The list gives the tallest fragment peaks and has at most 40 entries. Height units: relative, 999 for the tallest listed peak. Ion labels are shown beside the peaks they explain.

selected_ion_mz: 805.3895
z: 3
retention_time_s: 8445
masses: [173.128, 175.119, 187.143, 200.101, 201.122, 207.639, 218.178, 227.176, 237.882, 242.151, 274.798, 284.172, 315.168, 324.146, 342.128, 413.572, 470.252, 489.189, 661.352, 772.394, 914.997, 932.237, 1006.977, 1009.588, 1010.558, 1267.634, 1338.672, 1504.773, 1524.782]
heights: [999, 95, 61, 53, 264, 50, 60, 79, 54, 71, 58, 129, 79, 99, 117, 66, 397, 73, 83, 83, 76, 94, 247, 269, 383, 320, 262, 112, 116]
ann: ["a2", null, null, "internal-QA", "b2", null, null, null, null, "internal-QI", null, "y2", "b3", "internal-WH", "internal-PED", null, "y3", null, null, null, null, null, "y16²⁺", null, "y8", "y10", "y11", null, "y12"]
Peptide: SINSPEDFWAEQAEQIVWHK
P(correct): 0.90
Mods: none
Theoretical neutral mass: 2413.1339 Da
Precursor mass error: +5.3 ppm
Explained intensity: 73%
Backbone bonds with an ion: 9 of 19
Protein: Acyl-CoA synthetase short-chain family member 3, mitochondrial (MEDL_46932, A0A8S3TSF1)
Taxon: Mytilus edulis
Order not shown by the fragments: S1-I2, P5-F8, E11-Q12, A13-V17, H19-K20

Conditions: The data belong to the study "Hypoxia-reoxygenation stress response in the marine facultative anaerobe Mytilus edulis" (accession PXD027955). The sample is from Mytilus edulis. Sample details: material: digestive gland mitochondria; extract: phosphoprotein enrichment; treatment: hypoxia-reoxygenation (10 min anoxia, 15 min reoxygenation). Digested with trypsin. The mass spectrometer used for acquisition was Q Exactive.